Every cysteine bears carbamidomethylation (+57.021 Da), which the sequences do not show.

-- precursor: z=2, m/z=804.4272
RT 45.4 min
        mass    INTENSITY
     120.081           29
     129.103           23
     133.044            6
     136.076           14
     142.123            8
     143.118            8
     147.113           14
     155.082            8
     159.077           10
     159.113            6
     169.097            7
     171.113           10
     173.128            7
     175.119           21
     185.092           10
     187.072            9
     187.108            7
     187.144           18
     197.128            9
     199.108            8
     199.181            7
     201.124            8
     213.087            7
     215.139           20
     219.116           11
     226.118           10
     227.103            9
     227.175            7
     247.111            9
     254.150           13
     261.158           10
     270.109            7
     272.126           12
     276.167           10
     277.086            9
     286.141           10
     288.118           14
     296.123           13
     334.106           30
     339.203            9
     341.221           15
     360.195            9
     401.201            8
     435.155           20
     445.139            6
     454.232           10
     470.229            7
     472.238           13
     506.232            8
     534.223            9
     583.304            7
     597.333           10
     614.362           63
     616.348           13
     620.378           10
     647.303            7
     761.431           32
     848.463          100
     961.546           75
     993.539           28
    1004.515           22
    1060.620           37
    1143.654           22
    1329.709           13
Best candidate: ITGEM(ox)VLSFPAGITR
Assignment confidence: 99%
Calculated mass: 1606.8389 Da
Mass error: +0.6 ppm
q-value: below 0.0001
Protein: SH3-containing GRB2-like protein 3-interacting protein 1 (SGIP1, A0ABI7Z037)
Organism: Felis catus
Neutral mass: 1606.840 Da
Order not shown by the fragments: I1-T2, G3-E4, P10-I13
Assignments: 848.46 -> y8 | 961.55 -> y9 | 614.36 -> y6 | 1060.62 -> y10 | 761.43 -> y7 | 334.11 -> internal-GEM(ox) | 120.08 -> imm. F | 1143.65 -> y11-CH4SO | 175.12 -> y1 | 435.16 -> internal-TGEM(ox) | 215.14 -> b2 | 187.14 -> a2 | 288.12 -> internal-TGE | 1329.71 -> y13-CH4SO | 254.15 -> b3-H2O | 219.12 -> internal-M(ox)V-CO | 276.17 -> y2 | 159.08 -> internal-TG | 226.12 -> internal-PAG | 597.33 -> y6-NH3 | 171.11 -> internal-GI | 247.11 -> internal-M(ox)V | 187.07 -> internal-GE | 277.09 -> internal-EM(ox) | 360.20 -> internal-M(ox)VL | 339.20 -> internal-PAGI | 197.13 -> b2-H2O | 143.12 -> internal-GI-CO | 401.20 -> b4 | 201.12 -> internal-LS | 173.13 -> internal-LS-CO | 169.10 -> internal-PA | 647.30 -> b6 | 270.11 -> internal-TGE-H2O

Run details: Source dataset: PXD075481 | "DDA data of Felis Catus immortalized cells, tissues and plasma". The sample derives from Felis catus. Experimental condition: material: brain tissue; health: healthy. Enzymatic digestion was performed using trypsin. Spectra were recorded on Q Exactive HF using HCD fragmentation.